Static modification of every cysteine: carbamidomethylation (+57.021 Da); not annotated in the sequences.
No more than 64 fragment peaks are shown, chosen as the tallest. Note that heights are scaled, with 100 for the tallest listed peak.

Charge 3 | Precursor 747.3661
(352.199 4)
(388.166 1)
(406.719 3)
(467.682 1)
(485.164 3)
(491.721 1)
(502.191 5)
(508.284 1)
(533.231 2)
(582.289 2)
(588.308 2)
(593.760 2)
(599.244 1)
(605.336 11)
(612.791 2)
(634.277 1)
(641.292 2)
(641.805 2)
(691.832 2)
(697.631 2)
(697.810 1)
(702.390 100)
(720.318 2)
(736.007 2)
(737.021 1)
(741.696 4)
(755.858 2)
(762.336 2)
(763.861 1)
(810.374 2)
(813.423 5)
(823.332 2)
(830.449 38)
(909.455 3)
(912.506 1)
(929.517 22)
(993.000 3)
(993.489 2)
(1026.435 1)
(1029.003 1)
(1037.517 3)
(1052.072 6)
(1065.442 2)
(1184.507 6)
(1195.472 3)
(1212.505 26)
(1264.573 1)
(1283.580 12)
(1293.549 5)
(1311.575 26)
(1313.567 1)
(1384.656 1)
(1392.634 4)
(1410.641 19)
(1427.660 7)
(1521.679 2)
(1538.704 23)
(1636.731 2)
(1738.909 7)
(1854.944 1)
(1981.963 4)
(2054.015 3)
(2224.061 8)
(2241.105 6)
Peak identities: 467.682 b8-NH3^2, 502.191 b4, 508.284 y4, 533.231 b10^2, 588.308 y5-NH3, 599.244 b5, 605.336 y5, 702.390 y6, 741.696 prec-NH3^3, 813.423 y7-NH3, 823.332 b7, 830.449 y7, 912.506 y8-NH3, 929.517 y8, 1065.442 b10, 1184.507 a11, 1195.472 b11-NH3, 1212.505 b11, 1283.580 a12, 1293.549 b12-H2O, 1311.575 b12, 1392.634 b13-H2O, 1410.641 b13, 1521.679 b14-NH3, 1538.704 b14, 1738.909 y16, 2054.015 y19
Assignment: WAEDPHSQGGFVVQPPLYGR
Probability: 99%
Modified residues: none
Calculated mass: 2239.0811 Da
Precursor error: -2.0 ppm
Intensity explained: 79%
Backbone bonds with an ion: 11 of 19
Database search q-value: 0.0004
Source protein: L-amino-acid oxidase (Il4i1, O09046)
Measured neutral mass: 2239.076 Da
Residues the ladder does not order: A2-D4, H6-S7, Q8-G10, L17-R20

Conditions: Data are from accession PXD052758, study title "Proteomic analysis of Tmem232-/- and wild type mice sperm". The sample comes from Mus musculus. The sample: material: sperm from caudal epididymis; time: 8 weeks old; multiplexed genotypes: Tmem232 knockout and wild type. The proteins underwent trypsin digestion. Instrument = timsTOF Pro. Fragment peaks have been charge-reduced to 1+ wherever their charge could be determined.